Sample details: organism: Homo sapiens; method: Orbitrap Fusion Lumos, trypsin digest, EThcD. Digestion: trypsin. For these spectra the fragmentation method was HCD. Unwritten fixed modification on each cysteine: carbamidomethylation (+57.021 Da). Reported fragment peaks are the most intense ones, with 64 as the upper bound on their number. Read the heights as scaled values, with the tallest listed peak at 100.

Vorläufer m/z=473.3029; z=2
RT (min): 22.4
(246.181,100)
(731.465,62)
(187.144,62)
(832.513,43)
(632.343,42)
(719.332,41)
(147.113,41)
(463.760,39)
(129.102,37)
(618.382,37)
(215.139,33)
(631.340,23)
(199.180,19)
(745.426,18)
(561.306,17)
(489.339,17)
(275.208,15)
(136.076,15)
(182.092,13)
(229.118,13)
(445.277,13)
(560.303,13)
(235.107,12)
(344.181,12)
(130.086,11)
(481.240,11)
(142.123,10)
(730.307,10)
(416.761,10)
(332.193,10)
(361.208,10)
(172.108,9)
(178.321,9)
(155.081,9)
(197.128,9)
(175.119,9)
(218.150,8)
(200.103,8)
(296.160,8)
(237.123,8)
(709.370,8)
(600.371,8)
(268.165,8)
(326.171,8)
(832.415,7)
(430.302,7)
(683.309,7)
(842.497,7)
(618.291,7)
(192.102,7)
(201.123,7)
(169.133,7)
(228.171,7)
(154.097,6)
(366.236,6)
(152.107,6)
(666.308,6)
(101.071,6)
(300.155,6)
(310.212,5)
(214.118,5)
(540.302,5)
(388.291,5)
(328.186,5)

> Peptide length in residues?
Residue count: 8.

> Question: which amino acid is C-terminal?
Lysine, symbol K.

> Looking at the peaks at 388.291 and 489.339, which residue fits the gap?
Delta = 101.048; match: threonine (T) (residue mass 101.048).

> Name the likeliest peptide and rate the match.
* LTIETIKK (prob. 0.99)

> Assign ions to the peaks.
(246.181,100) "n/a"
(731.465,62) "y6"
(187.144,62) "a2"
(832.513,43) "y7"
(632.343,42) "n/a"
(719.332,41) "n/a"
(147.113,41) "y1"
(463.760,39) "n/a"
(129.102,37) "y1-18"
(618.382,37) "y5"
(215.139,33) "b2"
(631.340,23) "n/a"
(199.180,19) "n/a"
(745.426,18) "n/a"
(561.306,17) "n/a"
(489.339,17) "y4"
(275.208,15) "y2"
(136.076,15) "n/a"
(182.092,13) "n/a"
(229.118,13) "n/a"
(445.277,13) "n/a"
(560.303,13) "n/a"
(235.107,12) "n/a"
(344.181,12) "int(TIE)"
(130.086,11) "y1-17"
(481.240,11) "n/a"
(142.123,10) "n/a"
(730.307,10) "n/a"
(416.761,10) "y7(2+)"
(332.193,10) "n/a"
(361.208,10) "n/a"
(172.108,9) "n/a"
(178.321,9) "n/a"
(155.081,9) "n/a"
(197.128,9) "b2-18"
(175.119,9) "n/a"
(218.150,8) "n/a"
(200.103,8) "n/a"
(296.160,8) "n/a"
(237.123,8) "n/a"
(709.370,8) "n/a"
(600.371,8) "y5-18"
(268.165,8) "n/a"
(326.171,8) "int(TIE-18)"
(832.415,7) "n/a"
(430.302,7) "n/a"
(683.309,7) "n/a"
(842.497,7) "n/a"
(618.291,7) "n/a"
(192.102,7) "n/a"
(201.123,7) "n/a"
(169.133,7) "n/a"
(228.171,7) "n/a"
(154.097,6) "n/a"
(366.236,6) "y6(2+)"
(152.107,6) "n/a"
(666.308,6) "n/a"
(101.071,6) "n/a"
(300.155,6) "n/a"
(310.212,5) "b3-18"
(214.118,5) "n/a"
(540.302,5) "b5-18"
(388.291,5) "y3"
(328.186,5) "n/a"
Likely co-fragmented peptide: QAIADINAK, charge 2, m/z 472.26; its peaks: b2 200.103, y2 218.150, y3 332.193, y4 445.277, y5 560.303, y6 631.340